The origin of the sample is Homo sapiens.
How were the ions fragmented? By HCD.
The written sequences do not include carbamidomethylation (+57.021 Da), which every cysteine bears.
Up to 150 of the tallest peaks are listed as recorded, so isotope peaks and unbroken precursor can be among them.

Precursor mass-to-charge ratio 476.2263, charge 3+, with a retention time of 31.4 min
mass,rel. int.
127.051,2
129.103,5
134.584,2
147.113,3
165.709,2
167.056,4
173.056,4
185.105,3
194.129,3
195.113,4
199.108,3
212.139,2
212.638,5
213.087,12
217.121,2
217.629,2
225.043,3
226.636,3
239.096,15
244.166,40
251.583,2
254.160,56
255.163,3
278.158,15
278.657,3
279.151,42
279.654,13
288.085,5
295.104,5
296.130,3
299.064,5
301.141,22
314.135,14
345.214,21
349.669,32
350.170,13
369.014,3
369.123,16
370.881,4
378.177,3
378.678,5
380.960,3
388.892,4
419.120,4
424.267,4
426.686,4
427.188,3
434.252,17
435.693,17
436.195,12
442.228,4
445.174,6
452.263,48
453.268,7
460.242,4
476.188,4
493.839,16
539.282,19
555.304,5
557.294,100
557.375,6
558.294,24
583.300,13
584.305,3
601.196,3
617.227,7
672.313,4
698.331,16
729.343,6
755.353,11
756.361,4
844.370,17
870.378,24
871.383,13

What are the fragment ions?
147.113 -> y1, 244.166 -> y2, 345.214 -> y3, 460.242 -> y4, 557.294 -> y5, 279.151 -> y5^2, 729.343 -> y7, 844.370 -> y8, 254.160 -> b2, 452.263 -> b4, 226.636 -> b4^2, 583.300 -> b5, 698.331 -> b6, 349.669 -> b6^2, 755.353 -> b7, 378.177 -> b7^2, 870.378 -> b8, 435.693 -> b8^2, 129.103 -> y1-H2O, 442.228 -> y4-H2O, 539.282 -> y5-H2O, 434.252 -> b4-H2O, 217.629 -> b4-H2O^2, 426.686 -> b8-H2O^2, 424.267 -> a4, 173.056 -> internal DG, 199.108 -> internal PT, 213.087 -> internal DP, 288.085 -> internal DGD, 314.135 -> internal PDT, 445.174 -> internal PTMD, 617.227 -> internal PTMDGD, 255.163 -> b2 iso1, 279.654 -> y5^2 iso1, 350.170 -> b6^2 iso1, 427.188 -> b8-H2O^2 iso1, 436.195 -> b8^2 iso1, 453.268 -> b4 iso1, 558.294 -> y5 iso1, 584.305 -> b5 iso1, 756.361 -> b7 iso1, 871.383 -> b8 iso1

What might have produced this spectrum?
PRPTMDGDPDTPK, 0.99

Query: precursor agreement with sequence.
The expected m/z is 476.2259, making the error +0.9 ppm.

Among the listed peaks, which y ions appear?
y1, y2, y3, y4, y5, y7 and y8.

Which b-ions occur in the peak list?
b2, b4, b5, b6, b7 and b8.